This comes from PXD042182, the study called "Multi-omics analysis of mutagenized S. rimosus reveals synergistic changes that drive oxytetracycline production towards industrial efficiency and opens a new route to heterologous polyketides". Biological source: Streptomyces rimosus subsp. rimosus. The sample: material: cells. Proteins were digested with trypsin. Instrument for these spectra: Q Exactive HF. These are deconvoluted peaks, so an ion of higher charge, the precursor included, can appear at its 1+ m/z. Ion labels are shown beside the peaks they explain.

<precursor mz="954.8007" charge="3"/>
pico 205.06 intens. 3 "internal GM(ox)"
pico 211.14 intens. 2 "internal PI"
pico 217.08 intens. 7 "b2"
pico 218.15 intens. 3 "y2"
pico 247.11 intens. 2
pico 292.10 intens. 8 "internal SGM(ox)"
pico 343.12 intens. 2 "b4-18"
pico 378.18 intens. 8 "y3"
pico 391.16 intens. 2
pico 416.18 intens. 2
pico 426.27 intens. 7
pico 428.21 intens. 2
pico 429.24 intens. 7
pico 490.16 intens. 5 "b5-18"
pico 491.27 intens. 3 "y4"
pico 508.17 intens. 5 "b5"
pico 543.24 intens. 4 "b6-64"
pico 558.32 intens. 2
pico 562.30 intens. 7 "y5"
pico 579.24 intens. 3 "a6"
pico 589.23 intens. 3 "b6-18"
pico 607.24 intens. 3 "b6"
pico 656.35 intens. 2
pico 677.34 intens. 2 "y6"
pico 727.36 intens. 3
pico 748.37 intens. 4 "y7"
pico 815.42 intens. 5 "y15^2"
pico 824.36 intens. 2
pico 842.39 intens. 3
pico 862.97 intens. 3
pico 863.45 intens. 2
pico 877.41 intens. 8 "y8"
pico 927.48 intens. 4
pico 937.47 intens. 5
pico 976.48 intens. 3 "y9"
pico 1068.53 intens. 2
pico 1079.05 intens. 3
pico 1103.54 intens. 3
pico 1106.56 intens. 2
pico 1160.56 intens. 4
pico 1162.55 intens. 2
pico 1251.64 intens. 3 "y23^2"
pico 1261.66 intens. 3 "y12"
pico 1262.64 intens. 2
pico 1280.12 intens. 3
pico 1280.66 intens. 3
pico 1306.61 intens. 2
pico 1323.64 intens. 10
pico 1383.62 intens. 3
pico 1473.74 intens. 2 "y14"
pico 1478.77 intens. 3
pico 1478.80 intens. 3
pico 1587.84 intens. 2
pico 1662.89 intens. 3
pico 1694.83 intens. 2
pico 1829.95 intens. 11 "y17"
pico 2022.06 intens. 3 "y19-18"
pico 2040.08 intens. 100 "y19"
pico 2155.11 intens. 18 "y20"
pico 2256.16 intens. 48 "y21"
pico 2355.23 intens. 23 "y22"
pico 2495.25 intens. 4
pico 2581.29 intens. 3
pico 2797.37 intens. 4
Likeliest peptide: SESGM(ox)VTDPITVRPDATLVEADALC(cam)AK - 0.99
Modified residues: oxidation on M5 and carbamidomethylation on C25 | Precursor error: +0.6 ppm | Bonds covered: 18 of 26 | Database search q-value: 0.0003 | Stretches of unproven order: S1-E2, S3-G4, P9-I10, T11-V12, P14-D15, A16-L18, A26-K27